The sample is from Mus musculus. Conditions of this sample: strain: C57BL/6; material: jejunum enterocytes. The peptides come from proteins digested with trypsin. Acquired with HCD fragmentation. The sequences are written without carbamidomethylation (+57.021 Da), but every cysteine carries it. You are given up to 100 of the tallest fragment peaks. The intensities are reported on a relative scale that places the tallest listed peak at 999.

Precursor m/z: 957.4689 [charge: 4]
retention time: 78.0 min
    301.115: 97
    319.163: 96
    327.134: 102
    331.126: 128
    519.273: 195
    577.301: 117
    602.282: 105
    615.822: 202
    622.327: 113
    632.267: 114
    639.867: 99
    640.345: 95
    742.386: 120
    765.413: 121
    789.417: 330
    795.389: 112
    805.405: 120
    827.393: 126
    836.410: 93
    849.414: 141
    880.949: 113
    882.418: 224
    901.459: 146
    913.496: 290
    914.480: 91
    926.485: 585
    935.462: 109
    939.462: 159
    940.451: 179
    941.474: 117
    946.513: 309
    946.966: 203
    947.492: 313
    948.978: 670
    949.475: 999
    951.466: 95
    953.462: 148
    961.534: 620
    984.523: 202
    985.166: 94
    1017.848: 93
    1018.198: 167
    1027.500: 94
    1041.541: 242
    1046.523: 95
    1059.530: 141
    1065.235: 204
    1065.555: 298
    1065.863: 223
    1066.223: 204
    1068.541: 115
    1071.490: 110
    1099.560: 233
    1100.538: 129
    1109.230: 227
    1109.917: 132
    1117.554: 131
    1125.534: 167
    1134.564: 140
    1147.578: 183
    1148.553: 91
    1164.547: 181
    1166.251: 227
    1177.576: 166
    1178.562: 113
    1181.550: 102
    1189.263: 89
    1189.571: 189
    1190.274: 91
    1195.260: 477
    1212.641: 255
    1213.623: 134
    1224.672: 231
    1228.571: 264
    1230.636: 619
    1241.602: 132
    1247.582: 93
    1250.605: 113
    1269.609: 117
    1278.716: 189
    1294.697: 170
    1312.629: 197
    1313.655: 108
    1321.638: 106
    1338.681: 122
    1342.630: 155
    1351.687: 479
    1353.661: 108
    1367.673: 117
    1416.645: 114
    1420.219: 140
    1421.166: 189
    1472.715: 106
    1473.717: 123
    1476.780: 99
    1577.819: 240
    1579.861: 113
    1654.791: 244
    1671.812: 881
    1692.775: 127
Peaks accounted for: 319.16 -> y3 +DGK, 519.27 -> y5 +SL, 765.41 -> y7 +FV, 961.53 -> y9 +PV, 1230.64 -> y12 +PGD, 615.82 -> y12(2+), 1367.67 -> y13 +H, 1577.82 -> y15 +PL, 789.42 -> y15(2+), 946.51 -> y17(2+) +WK, 1189.57 -> y21(2+), 1351.69 -> y24(2+) +PNL, 901.46 -> y24(3+), 1420.22 -> y25(2+) +H, 1476.78 -> y26(2+) +I, 1017.85 -> y27(3+) +V, 1041.54 -> y28(3+) +A, 1065.24 -> y29(3+) +A, 1166.25 -> y32(3+) +GDM, 1195.26 -> y33(3+) +S, 331.13 -> b3 +NES, 1692.78 -> b16, 1125.53 -> b20(2+), 1654.79 -> b30(2+), 1059.53 -> y10-NH3, 1212.64 -> y12-H2O, 1213.62 -> y12-NH3
Likeliest peptide: NESGDMAAVIHPNLQDQDWKPLHPGDPVFVSLDGK [0.99]
Mods: none; Error: +1.2 ppm; Intensity explained: 33%; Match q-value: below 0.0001; Source protein: Aspartoacylase (Aspa, Q8R3P0); Residues: 233-267; Taxon: Mus musculus; Order not shown by the fragments: N1-E2, G4-M6, P12-L14, Q15-D16, Q17-D18, W19-K20, P21-L22, P24-D26, P27-V28, F29-V30, S31-L32, D33-K35